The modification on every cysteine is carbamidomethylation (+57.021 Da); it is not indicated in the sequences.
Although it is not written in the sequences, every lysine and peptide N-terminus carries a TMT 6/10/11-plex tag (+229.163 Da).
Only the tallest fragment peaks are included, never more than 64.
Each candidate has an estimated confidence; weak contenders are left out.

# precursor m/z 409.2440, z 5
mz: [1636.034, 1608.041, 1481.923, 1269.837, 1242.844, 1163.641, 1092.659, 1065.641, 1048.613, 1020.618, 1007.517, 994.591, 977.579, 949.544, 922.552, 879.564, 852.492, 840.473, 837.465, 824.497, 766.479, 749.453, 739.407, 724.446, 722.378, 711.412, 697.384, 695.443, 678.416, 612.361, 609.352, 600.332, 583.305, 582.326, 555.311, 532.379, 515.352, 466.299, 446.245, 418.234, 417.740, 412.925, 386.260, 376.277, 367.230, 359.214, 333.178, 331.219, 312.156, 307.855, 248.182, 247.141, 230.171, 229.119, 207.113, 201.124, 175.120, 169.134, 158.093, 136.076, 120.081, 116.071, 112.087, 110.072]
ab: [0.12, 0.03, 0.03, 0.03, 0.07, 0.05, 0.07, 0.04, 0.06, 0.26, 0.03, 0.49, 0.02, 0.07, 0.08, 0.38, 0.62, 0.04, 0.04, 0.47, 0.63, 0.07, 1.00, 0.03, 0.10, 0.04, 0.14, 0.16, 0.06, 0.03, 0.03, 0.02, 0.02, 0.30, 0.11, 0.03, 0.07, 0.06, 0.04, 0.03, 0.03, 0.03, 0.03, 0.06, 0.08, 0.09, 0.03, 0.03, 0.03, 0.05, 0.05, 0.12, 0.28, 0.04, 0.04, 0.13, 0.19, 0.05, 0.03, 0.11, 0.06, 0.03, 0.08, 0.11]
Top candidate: ESHRLPVDIAYKR
Chance of being right: 99%
Chemical formula: C86[13C]8H154N24[15N]2O24; Precursor error: -0.1 ppm; Bonds covered: 12 of 12; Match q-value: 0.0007; Protein: Desmoplakin (DSP, P15924); Residues: 2382-2394; Organism: Homo sapiens
Peak labels:
y1 175.120
y2 532.379
y3 695.443
y4 766.479
y5 879.564
y6 994.591
b1 359.214
b2 446.245
b3 583.305
b4 739.407
b4+++ 247.141
b5 852.492
b6 949.544
b7 1048.613
b8 1163.641
b8++ 582.326
y1-NH3 158.093
y2-NH3 515.352
y3-NH3 678.416
y4-NH3 749.453
b4-NH3 722.378
b5-H2O++ 417.740
b5-NH3++ 418.234
a1 331.219
a3 555.311
a4 711.412
a5 824.497
a7 1020.618
int(DI-CO) 201.124
int(DI) 229.119
int(PVD) 312.156
imm. H 110.072
imm. R-NH3 112.087
imm. Y 136.076
intact tag 230.171

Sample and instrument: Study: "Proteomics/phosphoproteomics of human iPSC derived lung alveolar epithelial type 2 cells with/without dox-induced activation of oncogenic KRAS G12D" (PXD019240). Taxon: Homo sapiens. Conditions of this sample: strain: iPSC line with NKX2-1 GFP and SFTPC tdTomato reporters; material: iPSC-derived alveolar epithelial type 2 cells; genotype: doxycycline-inducible KRAS G12D in AAVS1; extract: whole proteome; tmt mix: doxycycline vs vehicle. Proteins were subjected to digestion with trypsin. Instrument for these spectra: Q Exactive HF-X. Charge deconvolution was applied to those fragments whose charge was readable.